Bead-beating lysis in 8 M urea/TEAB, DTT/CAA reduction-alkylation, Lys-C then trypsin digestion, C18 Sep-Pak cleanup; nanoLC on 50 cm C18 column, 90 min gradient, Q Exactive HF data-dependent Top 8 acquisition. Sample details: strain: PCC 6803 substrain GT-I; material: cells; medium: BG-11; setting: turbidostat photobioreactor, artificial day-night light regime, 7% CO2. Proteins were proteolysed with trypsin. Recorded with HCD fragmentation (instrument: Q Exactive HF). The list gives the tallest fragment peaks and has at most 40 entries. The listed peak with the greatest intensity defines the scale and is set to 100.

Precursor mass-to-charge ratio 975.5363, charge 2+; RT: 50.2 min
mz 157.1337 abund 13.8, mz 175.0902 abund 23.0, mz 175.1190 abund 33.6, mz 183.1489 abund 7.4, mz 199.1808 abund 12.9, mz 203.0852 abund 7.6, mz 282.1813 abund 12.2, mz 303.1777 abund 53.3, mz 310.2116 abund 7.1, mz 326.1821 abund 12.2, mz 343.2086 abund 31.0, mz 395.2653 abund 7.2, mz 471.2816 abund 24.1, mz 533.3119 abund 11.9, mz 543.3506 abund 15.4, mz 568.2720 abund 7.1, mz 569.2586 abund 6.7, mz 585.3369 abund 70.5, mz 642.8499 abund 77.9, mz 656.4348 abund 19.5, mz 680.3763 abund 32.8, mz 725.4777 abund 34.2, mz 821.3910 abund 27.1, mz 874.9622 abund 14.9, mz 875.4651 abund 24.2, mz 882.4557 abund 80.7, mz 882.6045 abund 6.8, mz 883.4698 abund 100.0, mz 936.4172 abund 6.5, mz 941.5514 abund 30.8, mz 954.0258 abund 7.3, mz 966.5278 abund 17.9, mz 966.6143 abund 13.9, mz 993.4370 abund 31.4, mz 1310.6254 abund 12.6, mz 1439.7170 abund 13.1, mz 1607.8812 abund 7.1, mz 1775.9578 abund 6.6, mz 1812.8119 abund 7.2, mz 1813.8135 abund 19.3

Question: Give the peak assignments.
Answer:
175.1190 y1 +R
343.2086 y3 +PA
725.4777 y6 +RII
941.5514 y8 +TD
585.3369 y10^2+ +ID
642.8499 y11^2+ +D
883.4698 y16^2+
282.1813 b3 +ALP
395.2653 b4 +L
1775.9578 b17
326.1821 y3-17
1439.7170 y13-17
874.9622 y16-17^2+
157.1337 a2
966.5278 precursor-18^2+
310.2116 PLV internal
875.4651 y16-17^2+ isotope

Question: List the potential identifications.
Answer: ALPLVGDDIDTDRIIPAR, 0.99

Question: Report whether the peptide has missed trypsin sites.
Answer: The peptide has 1, after R13.

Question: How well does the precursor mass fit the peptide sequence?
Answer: Theory gives m/z 975.5364; the error is then -0.1 ppm.

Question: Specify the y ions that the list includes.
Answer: y1, y3, y6, y8, y10, y11 and y16.